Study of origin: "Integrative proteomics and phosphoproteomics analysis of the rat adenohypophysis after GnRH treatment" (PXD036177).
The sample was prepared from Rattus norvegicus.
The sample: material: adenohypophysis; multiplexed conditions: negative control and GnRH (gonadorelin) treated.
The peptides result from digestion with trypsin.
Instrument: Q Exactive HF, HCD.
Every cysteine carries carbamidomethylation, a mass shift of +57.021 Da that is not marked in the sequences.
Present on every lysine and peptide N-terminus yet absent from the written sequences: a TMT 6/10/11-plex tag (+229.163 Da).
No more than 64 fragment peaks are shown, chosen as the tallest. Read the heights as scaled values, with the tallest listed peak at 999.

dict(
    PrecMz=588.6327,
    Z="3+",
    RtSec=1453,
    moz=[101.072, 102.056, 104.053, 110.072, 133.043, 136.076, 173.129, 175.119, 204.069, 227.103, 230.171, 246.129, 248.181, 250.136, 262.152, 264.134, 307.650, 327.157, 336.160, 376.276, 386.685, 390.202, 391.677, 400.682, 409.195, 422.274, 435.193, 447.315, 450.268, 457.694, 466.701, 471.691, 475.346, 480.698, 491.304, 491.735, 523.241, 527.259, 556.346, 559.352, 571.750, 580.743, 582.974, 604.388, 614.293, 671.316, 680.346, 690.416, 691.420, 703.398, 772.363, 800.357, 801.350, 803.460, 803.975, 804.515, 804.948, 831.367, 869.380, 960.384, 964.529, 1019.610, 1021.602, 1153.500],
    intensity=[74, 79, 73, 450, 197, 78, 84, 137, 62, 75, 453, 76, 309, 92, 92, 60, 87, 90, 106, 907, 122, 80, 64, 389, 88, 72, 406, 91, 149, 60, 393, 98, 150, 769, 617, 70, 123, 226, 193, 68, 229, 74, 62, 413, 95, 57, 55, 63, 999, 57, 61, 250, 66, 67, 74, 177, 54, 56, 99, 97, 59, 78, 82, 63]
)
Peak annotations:
376.276  y1 +K
491.304  y2 +D
604.388  y3 +L
691.420  y4 +S
964.529  y6 +CI
390.202  b1 +C
527.259  b2 +H
264.134  b2++
614.293  b3 +S
307.650  b3++
671.316  b4 +G
336.160  b4++
800.357  b5 +E
400.682  b5++
960.384  b6 +C
480.698  b6++
327.157  b4-H2O++
391.677  b5-H2O++
471.691  b6-H2O++
571.750  b8-H2O++
772.363  a5
102.056  imm E
110.072  imm H
133.043  imm C(cam)
230.171  cleaved tag
Possible peptides:
* CHSGECISLDK [0.99]
Chemical formula: C67[13C]8H124N18[15N]2O24S2; Calculated mass: 1762.8748 Da; Cleavages seen: 10 of 10; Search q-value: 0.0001; From protein: Low-density lipoprotein receptor (Ldlr, P35952); Residues the ladder does not order: none